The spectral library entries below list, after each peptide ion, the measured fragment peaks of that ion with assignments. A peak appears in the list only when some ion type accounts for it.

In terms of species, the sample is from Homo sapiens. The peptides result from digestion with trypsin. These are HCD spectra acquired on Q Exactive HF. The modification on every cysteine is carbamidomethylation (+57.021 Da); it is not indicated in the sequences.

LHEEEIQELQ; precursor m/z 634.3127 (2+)
101.071 (13) "Imm-Q"
102.055 (13) "Imm-E"
110.072 (14) "Imm-H"
130.050 (64) "y1-NH3"
147.077 (100) "y1"
243.134 (6) "y2-NH3"
251.150 (24) "b2"
258.109 (10) "internal-QE"
260.161 (23) "y2"
371.193 (8) "y3-H2O"
380.193 (13) "b3"
509.235 (9) "b4"
525.194 (6) "internal-HEEE"
620.268 (6) "b5-H2O"
638.279 (41) "b5"
723.368 (6) "a6"
751.363 (32) "b6"
879.422 (17) "b7"
1008.463 (21) "b8"
How sure: 99%

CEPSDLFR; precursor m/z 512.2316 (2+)
120.081 (29) "Imm-F"
133.043 (33) "a1"
175.119 (34) "y1"
262.086 (62) "a2"
290.081 (20) "b2"
300.119 (7) "internal-PSD"
367.695 (8) "y6 2+"
435.271 (22) "y3"
550.298 (8) "y4"
637.330 (24) "y5"
717.356 (6) "y6-NH3"
734.384 (100) "y6"
How sure: 99%

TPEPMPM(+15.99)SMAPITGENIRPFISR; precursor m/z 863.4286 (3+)
102.055 (18) "Imm-E"
104.053 (8) "Imm-M"
171.113 (26) "a2"
175.119 (13) "y1"
181.098 (16) "b2-H2O"
199.108 (45) "b2"
201.106 (18) "internal-PM-CO"
227.103 (31) "internal-PE"
229.101 (11) "internal-PM"
245.095 (19) "internal-PM(+15.99)"
310.140 (12) "b3-H2O"
328.150 (29) "b3"
332.128 (7) "internal-PM(+15.99)S"
425.202 (7) "b4"
455.195 (6) "internal-PEPM"
556.244 (18) "b5"
619.356 (12) "y5"
750.420 (56) "y13 2+"
785.941 (37) "y14 2+"
851.459 (16) "y15 2+"
894.975 (46) "y16 2+"
936.489 (8) "y17-CH4SO 2+"
936.992 (10) "y17-CH4SO 2+ isotope"
968.491 (7) "y17 2+"
985.020 (100) "y18-CH4SO 2+"
1017.019 (51) "y18 2+"
1099.067 (43) "y20-CH4SO 2+"
1131.067 (15) "y20 2+"
How sure: 85%
Next best: TPEPMP(+15.99)MSMAPITGENIRPFISR (prob. 10%)